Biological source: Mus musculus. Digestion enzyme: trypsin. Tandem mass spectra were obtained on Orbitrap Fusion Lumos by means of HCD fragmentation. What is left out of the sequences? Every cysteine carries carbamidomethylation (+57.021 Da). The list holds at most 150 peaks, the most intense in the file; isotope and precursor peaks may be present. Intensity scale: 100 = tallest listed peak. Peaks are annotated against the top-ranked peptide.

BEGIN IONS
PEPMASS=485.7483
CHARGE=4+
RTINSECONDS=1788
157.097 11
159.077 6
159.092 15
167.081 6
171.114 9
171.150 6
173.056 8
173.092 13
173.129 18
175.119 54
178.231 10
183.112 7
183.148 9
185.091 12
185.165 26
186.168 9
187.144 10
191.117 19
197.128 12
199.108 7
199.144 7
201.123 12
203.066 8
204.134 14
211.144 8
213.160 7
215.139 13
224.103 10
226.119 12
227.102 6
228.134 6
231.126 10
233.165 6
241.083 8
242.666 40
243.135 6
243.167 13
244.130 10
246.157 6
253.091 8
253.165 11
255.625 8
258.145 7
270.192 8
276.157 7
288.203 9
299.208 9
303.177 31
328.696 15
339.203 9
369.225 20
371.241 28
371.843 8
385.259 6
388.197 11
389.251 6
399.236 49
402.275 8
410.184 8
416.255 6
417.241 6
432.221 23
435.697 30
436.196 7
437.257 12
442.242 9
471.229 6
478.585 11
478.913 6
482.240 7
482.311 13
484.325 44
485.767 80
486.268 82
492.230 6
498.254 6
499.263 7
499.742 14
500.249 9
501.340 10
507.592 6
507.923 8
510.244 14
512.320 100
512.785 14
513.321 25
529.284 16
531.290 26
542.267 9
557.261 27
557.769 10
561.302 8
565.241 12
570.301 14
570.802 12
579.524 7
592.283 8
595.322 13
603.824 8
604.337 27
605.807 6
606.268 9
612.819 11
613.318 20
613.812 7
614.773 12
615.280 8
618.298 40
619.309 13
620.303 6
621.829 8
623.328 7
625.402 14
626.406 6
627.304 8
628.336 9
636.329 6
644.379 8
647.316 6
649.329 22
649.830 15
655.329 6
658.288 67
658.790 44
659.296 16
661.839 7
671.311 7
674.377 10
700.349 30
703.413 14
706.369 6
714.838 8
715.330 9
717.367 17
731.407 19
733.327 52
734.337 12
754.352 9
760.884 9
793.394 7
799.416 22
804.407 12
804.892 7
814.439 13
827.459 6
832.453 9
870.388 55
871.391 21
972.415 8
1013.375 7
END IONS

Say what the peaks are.
159.092 imm(W) | 173.129 internal LS-CO | 175.119 y1 | 183.112 internal LS-H2O | 191.117 b3-H2O++ | 201.123 internal LS | 203.066 internal SD | 215.139 internal EI-CO | 243.135 internal EI | 244.130 internal DK | 253.091 internal HD | 253.165 b2-NH3 | 270.192 b2 | 303.177 y2 | 371.241 a3 | 371.843 y8+++ | 399.236 b3 | 410.184 y9+++ | 432.221 y3 | 435.697 y6++ | 436.196 y6++ isotope | 484.325 a4 | 499.742 y7++ | 512.320 b4 | 513.321 b4 isotope | 557.261 y8++ | 595.322 b10-H2O++ | 604.337 b10++ | 606.268 y9-NH3++ | 614.773 y9++ | 618.298 y4 | 625.402 b5 | 626.406 b5 isotope | 658.288 y10++ | 658.790 y10++ isotope | 659.296 y10++ 2nd isotope | 661.839 b11++ | 714.838 y11++ | 715.330 y5-H2O | 733.327 y5 | 827.459 b7 | 870.388 y6 | 871.391 y6 isotope

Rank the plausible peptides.
#1 IREILSDDKHDWEQR [very strong]
Likely co-fragmented peptide: RHESLTSLNLER [z=3] - 510.244 b4 | 531.290 y4 | 623.328 b5 | 644.379 y5 | 731.407 y6 | 832.453 y7